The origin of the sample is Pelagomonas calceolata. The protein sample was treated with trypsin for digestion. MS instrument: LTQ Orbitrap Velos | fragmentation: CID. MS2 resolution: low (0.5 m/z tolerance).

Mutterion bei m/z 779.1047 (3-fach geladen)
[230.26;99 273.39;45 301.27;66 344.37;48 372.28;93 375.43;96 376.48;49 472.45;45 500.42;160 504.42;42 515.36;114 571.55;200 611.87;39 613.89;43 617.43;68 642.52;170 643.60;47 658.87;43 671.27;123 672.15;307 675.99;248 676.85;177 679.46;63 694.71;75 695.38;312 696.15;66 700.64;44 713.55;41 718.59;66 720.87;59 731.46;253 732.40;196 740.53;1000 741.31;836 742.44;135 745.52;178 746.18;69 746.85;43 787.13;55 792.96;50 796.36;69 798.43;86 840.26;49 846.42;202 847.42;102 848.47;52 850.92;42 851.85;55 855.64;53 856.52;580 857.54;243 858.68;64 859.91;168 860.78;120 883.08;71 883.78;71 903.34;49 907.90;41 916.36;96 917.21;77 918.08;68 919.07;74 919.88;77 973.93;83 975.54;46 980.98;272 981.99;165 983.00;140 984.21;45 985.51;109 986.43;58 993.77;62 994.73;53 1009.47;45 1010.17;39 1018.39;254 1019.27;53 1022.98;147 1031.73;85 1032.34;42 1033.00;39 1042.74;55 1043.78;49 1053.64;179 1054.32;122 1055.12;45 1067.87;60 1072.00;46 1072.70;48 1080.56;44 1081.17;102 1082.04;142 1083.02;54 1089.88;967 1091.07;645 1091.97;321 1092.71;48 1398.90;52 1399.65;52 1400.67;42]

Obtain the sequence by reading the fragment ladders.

Given a precursor m/z of 779.1047 and a charge of 3+, the neutral mass equals 2334.292 Da.

The y series is read from the C-terminus and starts from water plus a proton (19.018):
y? 375.43: +356.41 = a gap that this step does not resolve
y? 504.42: +128.99 = E
y? 617.43: +113.01 = L/I
y? 745.52: +128.09 = Q
y? 846.42: +100.90 = T
y? 993.77: +147.35 = F
Last y ion to whole peptide (MH+): 1341.53 = a gap that this step does not resolve

Starting from a proton (1.007), the b series reads from the N-terminus:
b1 301.27: +300.26 = A with the terminal +229.16
b2 372.28: +71.01 = A
b3 500.42: +128.14 = Q
b4 571.55: +71.13 = A
b5 642.52: +70.97 = A
b7 856.52: +214.00 = tentatively D + V, or L/I + T, order unknown
b8 985.51: +128.99 = E

Between the cleavages of b 985.51 and y 993.77, by the precursor mass: 357.03 = K(+229.16)

What the steps support is (tmt)-AAQAA[214.00]EK(tmt)FTQLE[356.41]; they leave the rest open. Mass does not tell L from I, so L stands for either.

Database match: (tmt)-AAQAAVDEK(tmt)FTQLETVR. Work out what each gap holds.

VD weighs 214.095, for the gap of 214.00.
TVR weighs 356.217, for the gap of 356.41.
Its calculated mass is 2334.295 Da, and the precursor gives 2334.292.

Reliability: secure, 99%
Annotation: 740.53 [y10 2+] | 856.52 [b7] | 672.15 [b9 2+] | 980.98 [b14 2+] | 1018.39 [y16 2+] | 731.46 [y10-H2O 2+] | 675.99 [y9 2+] | 857.54 [b7 13C] | 846.42 [y7] | 571.55 [b4] | 745.52 [y6] | 642.52 [b5] | 859.91 [b12 2+] | 500.42 [b3] | 1022.98 [b15-H2O 2+ or b15-NH3 2+] | 985.51 [b8] | 847.42 [y7 13C] | 1081.17 [b16 2+] | 375.43 [y3] | 372.28 [b2] | 798.43 [y11 2+] | 1031.73 [b15 2+] | 883.08 [y13 2+] | 617.43 [y5] | 301.27 [b1] | 993.77 [y8] | 986.43 [b8 13C] | 344.37 [a2] | 643.60 [b5 13C] | 472.45 [a3] | 273.39 [a1] | 504.42 [y4]